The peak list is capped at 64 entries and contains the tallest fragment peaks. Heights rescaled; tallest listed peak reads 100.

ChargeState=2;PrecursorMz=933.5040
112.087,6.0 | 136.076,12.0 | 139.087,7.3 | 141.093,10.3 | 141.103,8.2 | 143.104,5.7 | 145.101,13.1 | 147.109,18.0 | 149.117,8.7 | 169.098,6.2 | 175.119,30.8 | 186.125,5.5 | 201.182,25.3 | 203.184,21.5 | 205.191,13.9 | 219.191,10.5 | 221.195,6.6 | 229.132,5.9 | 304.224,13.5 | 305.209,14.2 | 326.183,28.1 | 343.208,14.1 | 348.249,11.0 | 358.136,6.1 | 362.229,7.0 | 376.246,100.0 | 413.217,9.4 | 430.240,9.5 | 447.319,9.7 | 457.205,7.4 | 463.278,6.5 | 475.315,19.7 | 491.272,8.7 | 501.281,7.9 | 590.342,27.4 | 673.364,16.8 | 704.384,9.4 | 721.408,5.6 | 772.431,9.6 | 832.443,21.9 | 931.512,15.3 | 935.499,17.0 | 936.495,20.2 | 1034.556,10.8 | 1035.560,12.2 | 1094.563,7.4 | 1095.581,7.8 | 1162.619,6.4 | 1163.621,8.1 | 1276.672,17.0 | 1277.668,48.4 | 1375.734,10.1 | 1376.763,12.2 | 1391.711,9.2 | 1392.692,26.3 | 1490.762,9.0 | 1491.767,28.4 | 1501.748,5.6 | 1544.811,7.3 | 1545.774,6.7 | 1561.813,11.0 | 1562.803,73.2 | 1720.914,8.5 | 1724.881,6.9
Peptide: (itraq8)-AVDNQVYVATASPAR
Certainty: 0.99
Could also be: n/a
Modified residues: an iTRAQ 8-plex tag on the N-terminus; Calculated monoisotopic mass: 1864.9950 Da; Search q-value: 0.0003; Source protein: Omega-amidase NIT2 (NIT2, A0A8C2N790); Protein positions: 219-233; Species: Capra hircus; Precursor neutral mass: 1864.993 Da; Order not fixed by the main ion series: A9-T10, P13-A14
Peak labels: 112.09 imm(R-NH3); 136.08 imm(Y); 141.10 internal-PA-CO; 169.10 internal-PA; 175.12 y1; 229.13 y2-NH3; 326.18 y3-NH3; 343.21 y3; 348.25 a1; 358.14 internal-DNQ; 376.25 b1; 413.22 y4-NH3; 430.24 y4; 447.32 a2; 457.21 internal-VDNQ; 475.32 b2; 501.28 y5; 590.34 b3; 673.36 y7; 704.38 b4; 772.43 y8; 832.44 b5; 931.51 b6; 935.50 y9; 936.50 y9 13C; 1034.56 y10; 1035.56 y10 13C; 1094.56 b7; 1162.62 y11; 1163.62 y11 13C; 1276.67 y12; 1391.71 y13; 1490.76 y14

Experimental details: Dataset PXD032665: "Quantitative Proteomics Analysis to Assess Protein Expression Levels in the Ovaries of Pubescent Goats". Source organism: Capra hircus. Recorded for this sample: strain: Anhui white goat; material: ovary; itraq mix: prepubertal and pubertal ovaries. The proteins underwent trypsin digestion. Analysis was carried out on Q Exactive HF.